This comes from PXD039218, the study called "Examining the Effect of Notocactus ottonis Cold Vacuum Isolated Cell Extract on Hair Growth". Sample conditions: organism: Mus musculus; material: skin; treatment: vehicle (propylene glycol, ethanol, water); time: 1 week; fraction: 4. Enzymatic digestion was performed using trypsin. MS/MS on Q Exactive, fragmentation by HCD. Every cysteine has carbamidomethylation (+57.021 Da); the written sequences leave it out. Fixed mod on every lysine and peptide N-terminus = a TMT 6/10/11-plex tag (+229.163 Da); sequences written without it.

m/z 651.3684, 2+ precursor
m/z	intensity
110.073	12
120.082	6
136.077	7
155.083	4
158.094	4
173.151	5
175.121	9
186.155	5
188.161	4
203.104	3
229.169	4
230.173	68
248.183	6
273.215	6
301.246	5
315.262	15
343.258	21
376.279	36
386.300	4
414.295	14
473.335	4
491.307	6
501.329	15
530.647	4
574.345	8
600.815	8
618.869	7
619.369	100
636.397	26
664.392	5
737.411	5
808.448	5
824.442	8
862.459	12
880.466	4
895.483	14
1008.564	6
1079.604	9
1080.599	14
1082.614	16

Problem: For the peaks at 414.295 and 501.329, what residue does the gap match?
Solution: Gap: 87.034 | Match: serine (S) | Residue mass: 87.032

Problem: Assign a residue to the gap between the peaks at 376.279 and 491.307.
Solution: Observed difference: 115.028. Matching residue: aspartate (D). Residue mass: 115.027.

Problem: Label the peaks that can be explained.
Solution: 376.279 y1 | 491.307 y2 | 343.258 b1 | 414.295 b2 | 501.329 b3 | 664.392 b4 | 574.345 y3-CH4SO | 737.411 y4-CH4SO | 824.442 y5-CH4SO | 895.483 y6-CH4SO | 862.459 b6-CH4SO | 315.262 a1 | 386.300 a2 | 473.335 a3 | 636.397 a4 | 619.369 precursor-CH4SO²⁺ | 136.077 immonium Y | 230.173 tag ion

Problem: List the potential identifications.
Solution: LASYM[+15.9949]DK (99%)

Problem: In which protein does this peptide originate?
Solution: Keratin, type I cytoskeletal 10 (Krt10, P02535, Mus musculus), residues 155 to 161.